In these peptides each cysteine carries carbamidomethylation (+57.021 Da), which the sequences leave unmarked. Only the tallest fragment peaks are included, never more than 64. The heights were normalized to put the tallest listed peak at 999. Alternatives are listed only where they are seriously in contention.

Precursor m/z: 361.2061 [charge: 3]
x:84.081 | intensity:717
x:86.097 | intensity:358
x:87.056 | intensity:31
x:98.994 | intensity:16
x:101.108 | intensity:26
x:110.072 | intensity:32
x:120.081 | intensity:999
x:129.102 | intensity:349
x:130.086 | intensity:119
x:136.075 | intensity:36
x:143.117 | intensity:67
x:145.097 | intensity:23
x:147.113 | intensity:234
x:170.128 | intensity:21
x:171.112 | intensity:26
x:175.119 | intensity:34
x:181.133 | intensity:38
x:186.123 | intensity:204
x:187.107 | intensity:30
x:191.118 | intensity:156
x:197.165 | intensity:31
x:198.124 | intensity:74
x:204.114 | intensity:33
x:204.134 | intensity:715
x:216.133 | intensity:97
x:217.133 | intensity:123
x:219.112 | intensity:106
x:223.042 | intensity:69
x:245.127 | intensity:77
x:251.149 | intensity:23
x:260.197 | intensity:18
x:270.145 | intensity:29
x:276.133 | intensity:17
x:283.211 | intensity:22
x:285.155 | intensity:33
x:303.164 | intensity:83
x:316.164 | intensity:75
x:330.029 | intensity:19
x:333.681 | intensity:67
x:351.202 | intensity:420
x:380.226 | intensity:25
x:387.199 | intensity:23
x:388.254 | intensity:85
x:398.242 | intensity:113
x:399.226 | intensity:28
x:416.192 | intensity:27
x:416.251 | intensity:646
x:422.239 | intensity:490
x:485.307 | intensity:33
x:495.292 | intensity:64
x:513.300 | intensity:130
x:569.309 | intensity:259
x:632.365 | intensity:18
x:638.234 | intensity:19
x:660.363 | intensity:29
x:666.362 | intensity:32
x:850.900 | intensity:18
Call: KSSLPFAFGK
Confidence in the match: high
Modified residues: none | Molecular formula: C52H80N12O13 | Theoretical neutral mass: 1080.5968 Da | Residues the ladder does not order: K1-S2
Matched peaks: 84.081 = imm K-NH3; 86.097 = imm L/I; 101.108 = a1; 120.081 = imm F; 129.102 = y1-H2O; 130.086 = y1-NH3; 147.113 = y1; 186.123 = y2-H2O; 187.107 = y2-NH3; 191.118 = int. FA-CO; 198.124 = b2-H2O; 204.134 = y2; 216.133 = b2; 217.133 = int. PF-CO; 219.112 = int. FA; 245.127 = int. PF; 276.133 = int. AFG; 285.155 = y5++; 303.164 = b3; 316.164 = int. PFA; 333.681 = y6++; 351.202 = y3; 388.254 = a4; 398.242 = b4-H2O; 399.226 = b4-NH3; 416.251 = b4; 422.239 = y4; 485.307 = a5; 495.292 = b5-H2O; 513.300 = b5; 569.309 = y5; 660.363 = b6; 666.362 = y6

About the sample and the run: The sample was sourced from Verticillium dahliae JR2. The study tests whether the clock proteins Frq and Frh of the plant pathogenic fungus Verticillium dahliae form a complex, and whether this depends on arginine 806 of Frh. GFP pull-downs from strains expressing Frh-GFP or Frh(R806H)-GFP were compared with a wild-type control carrying free GFP, in three biological replicates. Conditions of this sample: strain: JR2; material: mycelium; medium: simulated xylem medium; time: 2 days; extract: GFP pull-down eluate. Proteolysis: trypsin. Acquisition was done on Q Exactive HF. Multiply charged fragments may be listed at their singly charged m/z, since the data were charge-deconvoluted.